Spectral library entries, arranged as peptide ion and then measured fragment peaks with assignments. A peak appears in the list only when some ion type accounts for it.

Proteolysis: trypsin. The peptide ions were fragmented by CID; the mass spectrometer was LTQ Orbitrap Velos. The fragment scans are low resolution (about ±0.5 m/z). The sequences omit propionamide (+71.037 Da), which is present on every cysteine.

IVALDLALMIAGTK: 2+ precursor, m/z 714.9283
- m/z=213.1; abundance=9.3; id=b2
- m/z=284.2; abundance=17.5; id=b3
- m/z=287.2; abundance=5.2; id=y3-18
- m/z=305.1; abundance=32.0; id=y3
- m/z=358.2; abundance=9.5; id=y4-18 or y7-18(2+)
- m/z=369.3; abundance=8.1; id=a4
- m/z=376.2; abundance=36.0; id=y4
- m/z=397.3; abundance=10.8; id=b4
- m/z=471.2; abundance=7.1; id=y5-18
- m/z=484.3; abundance=4.3; id=a5
- m/z=489.3; abundance=54.5; id=y5
- m/z=494.3; abundance=4.8; id=b5-18
- m/z=512.3; abundance=22.9; id=b5
- m/z=597.3; abundance=17.8; id=a6
- m/z=600.0; abundance=11.8; id=y12-18(2+)
- m/z=602.3; abundance=9.5; id=y6-18
- m/z=620.4; abundance=94.5; id=y6
- m/z=621.4; abundance=9.7; id=y6 isotope
- m/z=625.4; abundance=36.9; id=b6
- m/z=626.4; abundance=5.7; id=b6 isotope
- m/z=668.5; abundance=7.1; id=a7
- m/z=678.4; abundance=6.9; id=b7-18
- m/z=696.5; abundance=70.3; id=b7
- m/z=697.4; abundance=16.7; id=b7 isotope
- m/z=706.1; abundance=37.1; id=p-18(2+)
- m/z=733.4; abundance=93.9; id=y7
- m/z=734.5; abundance=15.7; id=y7 isotope
- m/z=786.5; abundance=9.5; id=y8-18
- m/z=804.5; abundance=91.8; id=y8
- m/z=805.5; abundance=17.4; id=y8 isotope
- m/z=809.5; abundance=68.7; id=b8
- m/z=810.5; abundance=16.0; id=b8 isotope
- m/z=899.5; abundance=5.6; id=y9-18
- m/z=917.5; abundance=44.9; id=y9
- m/z=918.6; abundance=9.3; id=y9 isotope
- m/z=940.5; abundance=59.0; id=b9
- m/z=941.5; abundance=20.1; id=b9 isotope
- m/z=1014.6; abundance=5.9; id=y10-18
- m/z=1015.7; abundance=6.2; id=y10-17
- m/z=1032.6; abundance=86.1; id=y10
- m/z=1033.7; abundance=25.7; id=y10 isotope
- m/z=1053.6; abundance=45.5; id=b10
- m/z=1054.7; abundance=19.9; id=b10 isotope
- m/z=1124.7; abundance=68.0; id=b11
- m/z=1125.7; abundance=39.8; id=b11 isotope
- m/z=1145.7; abundance=28.6; id=y11
- m/z=1146.8; abundance=8.8; id=y11 isotope
- m/z=1181.8; abundance=7.1; id=b12
- m/z=1182.8; abundance=4.5; id=b12 isotope
- m/z=1198.7; abundance=15.8; id=y12-18
- m/z=1216.7; abundance=100.0; id=y12
- m/z=1217.7; abundance=31.7; id=y12 isotope
P(correct): 99%

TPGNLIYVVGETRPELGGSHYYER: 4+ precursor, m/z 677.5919
- m/z=353.2; abundance=7.3; id=b4-17
- m/z=467.2; abundance=9.8; id=y3
- m/z=483.3; abundance=7.0; id=b5
- m/z=522.4; abundance=29.2; id=y13(3+)
- m/z=584.5; abundance=17.1; id=y15(3+)
- m/z=596.4; abundance=9.5; id=b6
- m/z=617.6; abundance=37.3; id=y16(3+)
- m/z=630.3; abundance=15.5; id=y4
- m/z=650.7; abundance=34.7; id=y17(3+)
- m/z=705.0; abundance=100.0; id=y18(3+)
- m/z=742.7; abundance=90.1; id=y19(3+)
- m/z=759.5; abundance=6.7; id=b7
- m/z=780.3; abundance=29.0; id=y20(3+)
- m/z=818.4; abundance=17.7; id=y21(3+)
- m/z=837.5; abundance=30.8; id=y22(3+) or y6-17
- m/z=847.7; abundance=14.8; id=y14(2+)
- m/z=858.6; abundance=7.0; id=b8
- m/z=870.5; abundance=6.0; id=b16(2+)
- m/z=876.2; abundance=96.3; id=y15(2+)
- m/z=925.8; abundance=95.2; id=y16(2+)
- m/z=975.3; abundance=46.1; id=y17(2+)
- m/z=1056.9; abundance=53.6; id=y18(2+)
P(correct): 99%

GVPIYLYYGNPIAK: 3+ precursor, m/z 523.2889
- m/z=157.0; abundance=2.1; id=b2
- m/z=381.7; abundance=12.0; id=y7(2+)
- m/z=428.3; abundance=2.5; id=y4
- m/z=463.4; abundance=8.3; id=y8(2+)
- m/z=485.3; abundance=3.9; id=b8(2+)
- m/z=542.3; abundance=2.9; id=y5
- m/z=599.4; abundance=16.9; id=y6
- m/z=600.4; abundance=4.4; id=y6 isotope
- m/z=643.4; abundance=8.3; id=b6
- m/z=644.5; abundance=2.7; id=b6 isotope
- m/z=706.6; abundance=100.0; id=y12(2+)
- m/z=711.4; abundance=2.0; id=b13(2+)
- m/z=762.5; abundance=13.3; id=y7
- m/z=763.5; abundance=2.9; id=y7 isotope
- m/z=806.5; abundance=7.1; id=b7
- m/z=807.5; abundance=2.5; id=b7 isotope
P(correct): 99%

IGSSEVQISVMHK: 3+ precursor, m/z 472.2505
- m/z=171.0; abundance=3.1; id=b2
- m/z=258.2; abundance=2.5; id=b3
- m/z=409.6; abundance=18.5; id=y11-18(3+)
- m/z=421.8; abundance=2.2; id=y7(2+)
- m/z=514.2; abundance=2.8; id=y4
- m/z=535.7; abundance=2.8; id=y9(2+)
- m/z=579.5; abundance=6.6; id=y10(2+)
- m/z=601.3; abundance=8.2; id=y5
- m/z=602.3; abundance=3.3; id=y5 isotope
- m/z=623.0; abundance=59.7; id=y11(2+)
- m/z=642.5; abundance=33.6; id=y12-18(2+)
- m/z=651.5; abundance=100.0; id=y12(2+)
- m/z=683.4; abundance=2.1; id=b7-18
- m/z=701.4; abundance=3.4; id=b7
- m/z=714.4; abundance=5.2; id=y6
- m/z=715.4; abundance=1.5; id=y6 isotope
P(correct): 99%

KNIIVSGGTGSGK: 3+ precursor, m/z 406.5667
- m/z=284.7; abundance=41.4; id=b5(2+)
- m/z=325.6; abundance=61.9; id=y8(2+)
- m/z=328.3; abundance=43.6; id=a3 or b6(2+)
- m/z=347.9; abundance=38.7; id=b7-18(2+)
- m/z=366.2; abundance=47.2; id=y9-18(2+)
- m/z=375.2; abundance=10.0; id=y9(2+)
- m/z=385.1; abundance=16.8; id=b8(2+)
- m/z=435.8; abundance=14.5; id=b9(2+)
- m/z=449.3; abundance=4.5; id=y5
- m/z=469.3; abundance=79.6; id=b4
- m/z=470.3; abundance=5.3; id=b4 isotope
- m/z=506.3; abundance=18.1; id=y6
- m/z=545.2; abundance=45.5; id=y12(2+)
- m/z=563.3; abundance=18.4; id=y7
- m/z=568.4; abundance=100.0; id=b5
- m/z=569.4; abundance=10.4; id=b5 isotope
- m/z=650.4; abundance=23.8; id=y8
- m/z=655.5; abundance=12.4; id=b6
P(correct): 99%